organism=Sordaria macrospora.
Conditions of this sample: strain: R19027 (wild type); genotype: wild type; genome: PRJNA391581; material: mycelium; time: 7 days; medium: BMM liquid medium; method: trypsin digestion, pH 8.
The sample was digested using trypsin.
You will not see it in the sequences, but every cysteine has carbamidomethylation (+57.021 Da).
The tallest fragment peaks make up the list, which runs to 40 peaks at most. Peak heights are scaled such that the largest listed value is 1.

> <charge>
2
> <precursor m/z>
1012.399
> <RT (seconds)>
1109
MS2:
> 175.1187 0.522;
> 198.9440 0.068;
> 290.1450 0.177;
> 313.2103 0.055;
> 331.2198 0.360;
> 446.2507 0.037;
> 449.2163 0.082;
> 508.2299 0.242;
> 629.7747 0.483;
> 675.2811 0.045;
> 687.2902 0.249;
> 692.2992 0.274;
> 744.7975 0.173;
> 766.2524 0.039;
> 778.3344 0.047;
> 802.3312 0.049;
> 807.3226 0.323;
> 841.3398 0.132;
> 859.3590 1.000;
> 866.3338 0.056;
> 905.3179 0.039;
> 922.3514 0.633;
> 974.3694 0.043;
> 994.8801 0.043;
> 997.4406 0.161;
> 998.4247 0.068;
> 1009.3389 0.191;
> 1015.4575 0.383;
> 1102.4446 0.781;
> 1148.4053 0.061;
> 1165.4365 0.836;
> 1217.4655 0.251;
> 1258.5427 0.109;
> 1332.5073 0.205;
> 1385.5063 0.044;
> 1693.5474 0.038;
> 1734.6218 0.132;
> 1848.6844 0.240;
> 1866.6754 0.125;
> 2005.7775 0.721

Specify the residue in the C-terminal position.
R, arginine.

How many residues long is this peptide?
The peptide is 17 residues long.

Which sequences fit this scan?
RYEQDDN(deam)GADGYGYEDR [very strong]

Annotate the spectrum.
y1 = 175.1187 | y2 = 290.1450 | b3 = 449.2163 | b5-NH3 = 675.2811 | b5 = 692.2992 | y6 = 802.3312 | b6 = 807.3226 | y7-H2O = 841.3398 | y7 = 859.3590 | b7-NH3 = 905.3179 | b7 = 922.3514 | y8 = 974.3694 | y10 = 1102.4446 | b10-NH3 = 1148.4053 | b10 = 1165.4365 | y11 = 1217.4655 | y12 = 1332.5073 | b12 = 1385.5063 | b15 = 1734.6218

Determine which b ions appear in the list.
b3, b5, b6, b7, b10, b12 and b15.

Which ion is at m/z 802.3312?
The ion observed at m/z 802.3312 is y6. It represents the last 6 residues (YGYEDR), charge 1+.

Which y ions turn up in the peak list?
y1, y2, y6, y7, y8, y10, y11 and y12.

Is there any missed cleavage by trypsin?
1 altogether: after R1.